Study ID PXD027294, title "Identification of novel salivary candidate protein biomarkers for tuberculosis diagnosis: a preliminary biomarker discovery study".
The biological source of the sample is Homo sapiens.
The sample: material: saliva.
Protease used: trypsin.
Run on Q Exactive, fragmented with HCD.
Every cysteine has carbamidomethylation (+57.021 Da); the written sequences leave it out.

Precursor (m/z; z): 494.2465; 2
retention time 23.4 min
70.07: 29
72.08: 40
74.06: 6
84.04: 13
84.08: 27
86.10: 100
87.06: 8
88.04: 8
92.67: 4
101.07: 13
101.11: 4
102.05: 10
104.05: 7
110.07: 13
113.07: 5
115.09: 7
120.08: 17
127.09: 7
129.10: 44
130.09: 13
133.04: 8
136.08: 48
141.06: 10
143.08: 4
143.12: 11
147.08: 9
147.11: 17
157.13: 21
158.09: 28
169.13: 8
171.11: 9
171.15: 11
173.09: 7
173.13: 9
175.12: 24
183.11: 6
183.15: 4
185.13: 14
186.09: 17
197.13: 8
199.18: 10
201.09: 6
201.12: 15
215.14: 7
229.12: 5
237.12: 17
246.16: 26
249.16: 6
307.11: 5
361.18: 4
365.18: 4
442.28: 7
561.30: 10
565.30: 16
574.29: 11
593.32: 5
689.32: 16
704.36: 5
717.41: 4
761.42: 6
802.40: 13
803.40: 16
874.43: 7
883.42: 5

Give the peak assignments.
immonium V = 72.08, immonium L/I = 86.10, a(1)+ = 87.06, immonium D = 88.04, a(2)+ = 158.09, y(1)+ = 175.12, b(2)+ = 186.09, y(2)+ = 246.16, y(3)+ = 361.18, y(5)+ = 574.29, y(6)+ = 689.32, y(7)+ = 802.40

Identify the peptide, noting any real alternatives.
NALDNVDAR
Est. probability: 0.99

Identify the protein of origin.
Ubiquitin-like modifier-activating enzyme 1 (UBA1, P22314), residues 573 to 581.

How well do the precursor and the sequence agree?
Calculated m/z: 494.2463; error: +0.3 ppm.

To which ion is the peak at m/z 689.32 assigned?
Peak at m/z 689.32, assigned y(6)+: the last 6 residues (DNVDAR), charge 1+.

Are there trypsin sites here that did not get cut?
None.